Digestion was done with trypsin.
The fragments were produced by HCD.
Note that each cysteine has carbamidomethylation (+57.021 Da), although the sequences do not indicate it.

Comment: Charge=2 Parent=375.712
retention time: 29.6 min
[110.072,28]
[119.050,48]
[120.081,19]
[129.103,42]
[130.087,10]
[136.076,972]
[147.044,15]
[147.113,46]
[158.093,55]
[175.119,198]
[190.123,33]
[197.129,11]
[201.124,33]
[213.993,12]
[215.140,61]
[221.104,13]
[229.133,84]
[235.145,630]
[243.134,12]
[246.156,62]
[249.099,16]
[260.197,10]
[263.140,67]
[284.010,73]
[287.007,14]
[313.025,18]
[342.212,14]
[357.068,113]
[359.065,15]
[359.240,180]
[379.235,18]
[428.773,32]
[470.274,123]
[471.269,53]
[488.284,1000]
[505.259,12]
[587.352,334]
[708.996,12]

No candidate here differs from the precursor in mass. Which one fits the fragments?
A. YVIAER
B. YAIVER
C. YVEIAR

Answer: C

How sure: high
Fragment assignments: y4 = 488.28 | immonium Y = 136.08 | a2 = 235.15 | y5 = 587.35 | y1 = 175.12 | y3 = 359.24 | y4-H2O = 470.27 | y2-NH3 = 229.13 | b2 = 263.14 | y2 = 246.16 | internal-EI-CO = 215.14 | y1-NH3 = 158.09 | y3-NH3 = 342.21 | internal-EI = 243.13